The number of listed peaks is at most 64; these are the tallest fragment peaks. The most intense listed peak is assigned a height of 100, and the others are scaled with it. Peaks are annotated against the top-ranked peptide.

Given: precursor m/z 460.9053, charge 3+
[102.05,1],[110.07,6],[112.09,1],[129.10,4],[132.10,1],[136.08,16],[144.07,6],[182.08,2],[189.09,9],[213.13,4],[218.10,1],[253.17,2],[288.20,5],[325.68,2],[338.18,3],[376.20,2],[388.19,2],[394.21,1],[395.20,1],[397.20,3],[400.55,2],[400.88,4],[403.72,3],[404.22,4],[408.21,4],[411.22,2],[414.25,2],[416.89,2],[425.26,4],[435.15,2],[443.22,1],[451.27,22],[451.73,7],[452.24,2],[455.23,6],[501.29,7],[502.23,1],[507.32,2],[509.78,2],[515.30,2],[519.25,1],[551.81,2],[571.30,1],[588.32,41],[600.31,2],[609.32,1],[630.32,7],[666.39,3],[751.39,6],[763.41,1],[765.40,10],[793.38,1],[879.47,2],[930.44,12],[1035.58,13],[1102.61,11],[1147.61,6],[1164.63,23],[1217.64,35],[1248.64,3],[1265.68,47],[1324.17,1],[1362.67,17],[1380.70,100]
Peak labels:
y1 +Y	182.08
y2 +R	338.18
y3 +L	451.27
y4 +H	588.32
y5 +Y	751.39
y5²⁺	376.20
y6 +K	879.47
y7 +R	1035.58
y8 +E	1164.63
y9 +T	1265.68
b4	502.23
b5 +K	630.32
b6 +Y	793.38
b6²⁺	397.20
b7 +H	930.44
b9²⁺ +LR	600.31
y4-NH3	571.30
y7-NH3²⁺	509.78
y8-NH3	1147.61
y9-NH3	1248.64
b6-H2O²⁺	388.19
a2	189.09
precursor-NH3³⁺	455.23
precursor	1380.70
int ERK	414.25
int TERK	515.30
imm(E)	102.05
imm(H)	110.07
imm(R-NH3)	112.09
imm(Y)	136.08
Call: DTERKYHLRY (almost certain)
Mods: none | Formula: C61H93N19O18 | Bond coverage: 9 of 9 | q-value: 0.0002 | Protein: Putative E3 ubiquitin-protein ligase UNKL (UNKL, Q9H9P5) | Protein positions: 106-115 | Species: Homo sapiens | Precursor neutral mass: 1379.694 Da | Order not fixed by the main ion series: none

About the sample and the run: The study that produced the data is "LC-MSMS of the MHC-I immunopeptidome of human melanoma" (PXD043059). Sample origin: Homo sapiens. Experimental condition: extract: MHC class I immunoprecipitated peptides. The workflow contained no protease digestion step. MS instrument: orbitrap.